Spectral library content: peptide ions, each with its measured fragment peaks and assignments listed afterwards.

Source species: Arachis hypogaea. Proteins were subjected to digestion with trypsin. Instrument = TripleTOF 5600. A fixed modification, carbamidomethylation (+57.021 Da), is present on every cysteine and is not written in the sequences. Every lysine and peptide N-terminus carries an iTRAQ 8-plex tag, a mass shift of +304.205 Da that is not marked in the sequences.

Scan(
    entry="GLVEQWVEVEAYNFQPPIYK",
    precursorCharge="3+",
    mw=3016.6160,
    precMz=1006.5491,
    moz=[126.054, 130.066, 136.075, 141.099, 145.103, 159.092, 183.148, 201.125, 201.179, 203.184, 204.086, 219.193, 221.196, 229.120, 234.125, 272.174, 278.113, 305.211, 308.196, 362.223, 362.239, 418.292, 447.323, 451.308, 451.332, 475.310, 475.326, 574.377, 574.404, 614.361, 614.379, 614.398, 623.349, 703.427, 720.361, 720.383, 727.477, 824.512, 824.537, 831.463, 831.481, 831.493, 831.524, 921.558, 921.569, 921.584, 973.579, 988.581, 989.545, 1017.536, 1017.552, 1017.563, 1017.588, 1017.612, 1032.615, 1116.607, 1116.622, 1116.640, 1245.647, 1245.679, 1245.705, 1245.725, 1344.731, 1473.792],
    rel_int=[91, 132, 417, 105, 146, 505, 135, 121, 263, 154, 105, 225, 101, 319, 105, 248, 165, 158, 102, 125, 162, 166, 145, 519, 181, 274, 210, 470, 145, 198, 277, 192, 97, 403, 181, 135, 104, 237, 98, 313, 96, 934, 119, 738, 422, 1000, 97, 142, 91, 365, 215, 352, 285, 163, 109, 161, 177, 304, 152, 284, 244, 169, 244, 147],
    ann=["", "", "imm(Y)", "", "", "imm(W)", "", "", "", "", "", "", "", "", "", "", "", "whole tag", "int. PPI", "", "b1+", "", "a2+", "", "", "", "b2+", "b3+", "", "", "y2+", "", "", "b4+", "", "", "y3+", "y4+", "", "", "", "b5+", "", "", "y5+", "", "", "", "", "", "", "b6+", "", "", "y6-NH3+", "", "", "b7+", "", "b8+", "", "", "b9+", "b10+"]
)
Est. probability: 0.99

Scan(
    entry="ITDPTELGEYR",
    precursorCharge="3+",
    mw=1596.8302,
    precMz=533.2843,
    moz=[110.069, 130.066, 136.074, 136.090, 138.034, 141.090, 141.104, 143.101, 145.099, 147.109, 158.092, 159.104, 160.085, 163.112, 171.112, 175.117, 201.181, 203.184, 213.086, 215.138, 219.193, 221.194, 226.120, 303.193, 304.226, 305.202, 305.205, 305.222, 321.158, 323.223, 338.185, 374.222, 390.297, 392.243, 404.280, 418.289, 418.311, 419.255, 420.244, 451.314, 461.301, 467.232, 519.342, 524.240, 524.267, 557.301, 601.359, 634.351, 634.366, 634.391, 637.330, 644.307, 645.333, 733.429, 748.395, 766.348, 766.383, 867.432, 867.498, 927.523, 946.462, 955.516, 1069.558, 1140.602],
    rel_int=[624, 253, 970, 206, 204, 205, 214, 506, 532, 275, 321, 214, 213, 243, 184, 673, 1000, 361, 252, 233, 587, 185, 195, 159, 168, 479, 409, 137, 216, 341, 545, 154, 145, 175, 197, 505, 252, 136, 194, 791, 177, 146, 216, 408, 147, 135, 177, 263, 439, 467, 369, 160, 155, 133, 196, 138, 185, 197, 174, 178, 165, 135, 506, 291],
    ann=["", "", "imm(Y)", "", "", "", "", "", "", "", "y1-NH3+", "", "", "", "", "y1+", "", "", "", "", "", "", "", "", "", "", "", "", "y2-NH3+", "", "y2+", "", "a1+", "", "", "b1+", "", "", "", "", "", "y3+", "b2+", "y4+", "", "", "", "", "b3+", "", "y5+", "", "", "", "", "", "y6+", "y7+", "", "", "y8-H2O+", "", "", ""]
)
Est. probability: 0.99

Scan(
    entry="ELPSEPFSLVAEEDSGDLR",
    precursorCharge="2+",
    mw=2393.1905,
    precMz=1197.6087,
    moz=[141.098, 143.105, 145.105, 147.110, 149.122, 158.096, 175.120, 201.187, 204.090, 219.192, 221.196, 259.103, 288.205, 305.202, 305.223, 314.146, 406.259, 427.217, 433.250, 434.254, 445.255, 451.323, 460.258, 519.328, 519.344, 519.366, 546.334, 547.280, 547.337, 547.366, 548.355, 644.379, 645.285, 662.313, 731.413, 758.357, 791.341, 791.372, 832.476, 842.446, 860.428, 860.469, 860.494, 898.528, 898.981, 899.010, 920.368, 920.408, 980.991, 991.416, 991.462, 1090.515, 1090.548, 1104.612, 1188.572, 1188.606, 1188.655, 1189.138, 1193.862, 1290.590, 1304.717, 1403.722, 1403.807, 1404.777],
    rel_int=[40, 107, 72, 51, 45, 46, 102, 72, 50, 76, 41, 35, 730, 35, 36, 66, 109, 35, 66, 1000, 35, 42, 42, 83, 123, 73, 77, 323, 802, 102, 71, 41, 42, 122, 40, 36, 45, 40, 76, 51, 46, 235, 204, 50, 118, 92, 41, 77, 40, 84, 70, 82, 41, 36, 34, 66, 42, 36, 42, 47, 72, 65, 51, 43],
    ann=["", "", "", "", "", "", "y1+", "", "", "", "", "", "y2+", "", "", "", "a1+", "", "", "b1+", "", "", "y4+", "", "a2+", "", "", "y5+", "b2+", "", "", "", "y6-NH3+", "y6+", "b4+", "", "y7+", "", "a5+", "b5-H2O+", "", "b5+", "", "", "", "", "", "y8+", "y18++", "y9+", "", "y10+", "", "", "", "precursor-H2O++", "", "", "", "", "b9+", "", "", ""]
)
Est. probability: 0.99

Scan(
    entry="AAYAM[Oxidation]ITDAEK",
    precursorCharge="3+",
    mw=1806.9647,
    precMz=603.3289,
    moz=[110.074, 136.076, 138.040, 143.101, 145.098, 147.110, 159.108, 160.091, 161.111, 163.096, 173.055, 175.118, 190.083, 201.183, 203.184, 205.191, 219.194, 221.193, 305.213, 323.225, 362.230, 373.186, 376.252, 390.213, 392.241, 414.717, 434.236, 434.264, 447.287, 451.307, 451.327, 489.279, 505.289, 508.349, 548.368, 580.354, 580.378, 610.351, 635.318, 651.416, 652.339, 652.376, 681.357, 681.390, 681.402, 718.390, 718.423, 749.369, 750.395, 765.418, 765.456, 766.418, 766.447, 817.495, 828.435, 828.474, 867.491, 868.476, 886.530, 895.479, 912.440, 1041.494, 1155.570, 1205.686],
    rel_int=[162, 1000, 152, 189, 191, 207, 135, 173, 145, 135, 152, 297, 155, 683, 297, 182, 504, 170, 360, 198, 148, 143, 171, 377, 170, 143, 194, 272, 252, 529, 520, 216, 377, 234, 146, 215, 137, 368, 209, 188, 216, 225, 144, 143, 398, 196, 244, 414, 287, 153, 170, 329, 171, 153, 198, 162, 153, 160, 135, 169, 143, 161, 143, 137],
    ann=["", "imm(Y)", "", "", "", "", "", "", "", "", "", "", "", "", "", "", "", "", "whole tag", "", "", "", "b1+", "", "", "", "y5++", "", "b2+", "", "y1+", "", "", "", "", "y2+", "", "b3+", "", "", "", "", "y9++", "b4+", "", "", "", "", "", "", "", "y4+", "", "", "b5+", "", "", "", "", "", "", "", "", ""]
)
Est. probability: 0.99